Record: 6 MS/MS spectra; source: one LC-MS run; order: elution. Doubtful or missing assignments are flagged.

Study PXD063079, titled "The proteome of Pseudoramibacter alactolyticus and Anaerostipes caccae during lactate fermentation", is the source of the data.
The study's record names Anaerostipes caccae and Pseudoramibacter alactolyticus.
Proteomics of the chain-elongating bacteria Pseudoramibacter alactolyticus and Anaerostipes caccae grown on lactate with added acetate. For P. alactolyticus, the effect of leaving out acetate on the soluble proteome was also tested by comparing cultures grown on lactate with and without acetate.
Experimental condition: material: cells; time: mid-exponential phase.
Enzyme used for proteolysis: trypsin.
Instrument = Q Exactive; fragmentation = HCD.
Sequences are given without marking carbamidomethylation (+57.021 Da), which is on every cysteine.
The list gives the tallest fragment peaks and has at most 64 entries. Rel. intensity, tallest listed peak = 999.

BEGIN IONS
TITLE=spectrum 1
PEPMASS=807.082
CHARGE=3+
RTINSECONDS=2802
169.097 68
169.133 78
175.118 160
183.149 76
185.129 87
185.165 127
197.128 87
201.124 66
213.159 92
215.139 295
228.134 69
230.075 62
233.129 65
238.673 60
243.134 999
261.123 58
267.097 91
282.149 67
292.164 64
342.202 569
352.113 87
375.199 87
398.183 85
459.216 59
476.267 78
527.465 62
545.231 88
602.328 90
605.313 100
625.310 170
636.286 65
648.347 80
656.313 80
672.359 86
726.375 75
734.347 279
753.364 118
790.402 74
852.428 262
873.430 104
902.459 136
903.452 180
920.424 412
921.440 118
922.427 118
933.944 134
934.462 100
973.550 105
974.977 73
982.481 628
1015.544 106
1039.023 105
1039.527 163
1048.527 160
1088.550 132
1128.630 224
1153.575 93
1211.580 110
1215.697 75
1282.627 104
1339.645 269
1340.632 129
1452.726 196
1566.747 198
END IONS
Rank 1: IEVLPYHNLGAYKWEELGMR isolated at M+1
ID confidence: confident, 99%
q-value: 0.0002
Organism: Pseudoramibacter alactolyticus
Peak annotations:
  175.118 y1
  476.267 y4
  605.313 y5
  734.347 y6
  920.424 y7
  1048.527 y8
  1211.580 y9
  1282.627 y10
  1339.645 y11
  1452.726 y12
  1566.747 y13
  852.428 y14++
  933.944 y15++
  982.481 y16++
  1039.023 y17++
  1088.550 y18++
  243.134 b2
  342.202 b3
  215.139 a2
  185.165 int(VL-CO)
  213.159 int(VL)
  228.134 int(NL)
  233.129 int(PY-CO)
  261.123 int(PY)
  292.164 int(YK)
  398.183 int(PYH)
  625.310 int(PYHNL)
  1039.527 y17++ M+1

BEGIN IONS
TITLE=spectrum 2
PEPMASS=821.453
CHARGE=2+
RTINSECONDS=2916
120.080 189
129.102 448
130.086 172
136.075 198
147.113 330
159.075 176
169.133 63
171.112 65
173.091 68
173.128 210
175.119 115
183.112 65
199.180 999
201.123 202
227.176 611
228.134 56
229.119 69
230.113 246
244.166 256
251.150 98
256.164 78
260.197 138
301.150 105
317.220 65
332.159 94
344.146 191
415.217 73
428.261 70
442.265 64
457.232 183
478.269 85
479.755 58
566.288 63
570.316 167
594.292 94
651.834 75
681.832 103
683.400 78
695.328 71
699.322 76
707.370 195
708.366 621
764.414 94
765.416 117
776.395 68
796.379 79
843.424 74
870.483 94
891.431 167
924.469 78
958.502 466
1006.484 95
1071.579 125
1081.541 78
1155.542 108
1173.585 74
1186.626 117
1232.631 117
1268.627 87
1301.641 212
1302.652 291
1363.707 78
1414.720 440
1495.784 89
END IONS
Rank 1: IILDDIHLTESMLK isolated at M+1
ID confidence: confident, 99%
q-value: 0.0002
Organism: Pseudoramibacter alactolyticus
Peak annotations:
  147.113 y1
  260.197 y2
  478.269 y4
  708.366 y6
  958.502 y8
  479.755 y8++
  1071.579 y9
  1186.626 y10
  1301.641 y11
  1414.720 y12
  764.414 y13++
  227.176 b2
  570.316 b5
  683.400 b6
  129.102 y1-H2O
  130.086 y1-NH3
  1363.707 b12-H2O
  199.180 a2
  201.123 int(LD-CO)
  229.119 int(LD)
  251.150 int(IH)
  344.146 int(LDD)
  457.232 int(ILDD)
  1302.652 y11 M+1

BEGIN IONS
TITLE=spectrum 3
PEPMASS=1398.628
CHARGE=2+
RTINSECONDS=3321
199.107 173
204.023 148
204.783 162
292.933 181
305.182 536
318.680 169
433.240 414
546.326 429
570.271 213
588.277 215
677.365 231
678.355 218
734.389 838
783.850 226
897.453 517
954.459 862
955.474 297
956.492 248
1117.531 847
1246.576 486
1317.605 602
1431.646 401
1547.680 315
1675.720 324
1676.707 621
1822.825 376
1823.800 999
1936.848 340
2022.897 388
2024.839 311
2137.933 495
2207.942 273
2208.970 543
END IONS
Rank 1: GQGPTFANSLFEDN(deam)AEYGYGMLQGTK
ID confidence: likely, 80%
Peak annotations:
  305.182 y3
  433.240 y4
  546.326 y5
  677.365 y6
  734.389 y7
  897.453 y8
  954.459 y9
  1117.531 y10
  1246.576 y11
  1317.605 y12
  1547.680 y14
  1676.707 y15
  1823.800 y16
  1936.848 y17
  2137.933 y19
  2208.970 y20
  588.277 b6
  570.271 b6-H2O
  955.474 b10-H2O
  199.107 int(PT)

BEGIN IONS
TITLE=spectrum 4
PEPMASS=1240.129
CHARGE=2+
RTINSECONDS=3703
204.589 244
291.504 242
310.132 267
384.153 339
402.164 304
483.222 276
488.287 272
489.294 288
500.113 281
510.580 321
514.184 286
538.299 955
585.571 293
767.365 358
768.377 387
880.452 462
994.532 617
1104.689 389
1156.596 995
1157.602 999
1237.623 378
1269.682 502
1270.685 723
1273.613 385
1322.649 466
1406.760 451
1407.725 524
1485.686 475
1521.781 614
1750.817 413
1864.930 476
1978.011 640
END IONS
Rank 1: AENSVLDDLN(deam)HLYLINDSYIR isolated at M+1
ID confidence: probable, 90%
Organism: Pseudoramibacter alactolyticus
Peak annotations:
  538.299 y4
  767.365 y6
  880.452 y7
  1156.596 y9
  1269.682 y10
  1406.760 y11
  1521.781 y12
  1864.930 y15
  1978.011 y16
  402.164 b4
  1485.686 b13
  384.153 b4-H2O
  483.222 b5-H2O
  1157.602 y9 M+1
  1270.685 y10 M+1

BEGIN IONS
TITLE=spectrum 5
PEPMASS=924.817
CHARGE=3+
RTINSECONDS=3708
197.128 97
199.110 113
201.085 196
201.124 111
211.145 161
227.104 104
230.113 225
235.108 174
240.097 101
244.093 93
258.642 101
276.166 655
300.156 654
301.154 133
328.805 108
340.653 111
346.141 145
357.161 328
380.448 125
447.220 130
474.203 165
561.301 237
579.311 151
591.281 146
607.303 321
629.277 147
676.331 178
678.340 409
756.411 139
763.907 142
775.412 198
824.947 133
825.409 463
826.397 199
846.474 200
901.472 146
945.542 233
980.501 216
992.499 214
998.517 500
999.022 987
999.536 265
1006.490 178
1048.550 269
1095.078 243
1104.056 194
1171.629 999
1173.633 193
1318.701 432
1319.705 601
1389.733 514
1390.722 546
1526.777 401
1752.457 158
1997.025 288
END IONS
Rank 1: AIDFTQVPVCIHAFPEVATIGLDTR isolated at M+2
ID confidence: confident, 99%
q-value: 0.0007
Organism: Pseudoramibacter alactolyticus
Peak annotations:
  276.166 y2
  561.301 y5
  846.474 y8
  945.542 y9
  1171.629 y11
  1318.701 y12
  1389.733 y13
  1526.777 y14
  763.907 y14++
  300.156 b3
  447.220 b4
  676.331 b6
  775.412 b7
  998.517 b18++
  357.161 int(PVC)
  607.303 int(PVCIH)
  678.340 int(PVCIHA)
  999.022 b18++ M+1
  1319.705 y12 M+1

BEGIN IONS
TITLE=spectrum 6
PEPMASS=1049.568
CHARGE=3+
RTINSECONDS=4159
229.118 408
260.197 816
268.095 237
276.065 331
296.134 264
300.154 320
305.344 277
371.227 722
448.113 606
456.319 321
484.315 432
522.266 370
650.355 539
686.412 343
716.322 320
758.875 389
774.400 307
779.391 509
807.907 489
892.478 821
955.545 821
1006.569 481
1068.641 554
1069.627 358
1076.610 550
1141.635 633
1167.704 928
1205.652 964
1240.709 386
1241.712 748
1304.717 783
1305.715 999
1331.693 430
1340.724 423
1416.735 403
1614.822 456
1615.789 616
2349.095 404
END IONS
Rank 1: IVTGLVEKDLVGDCDLIVEAILEKM(ox)DLK isolated at M+2
ID confidence: confident, 99%
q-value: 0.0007
Organism: Pseudoramibacter alactolyticus
Peak annotations:
  260.197 y2
  522.266 y4
  650.355 y5
  779.391 y6
  892.478 y7
  1076.610 y9
  1205.652 y10
  1304.717 y11
  371.227 b4
  484.315 b5
  955.545 b9
  1068.641 b10
  1167.704 b11
  1614.822 b15
  807.907 b15++
  456.319 a5
  229.118 int(VE)
  276.065 int(DC)
  300.154 int(VEA)
  448.113 int(GDCD)
  1305.715 y11 M+1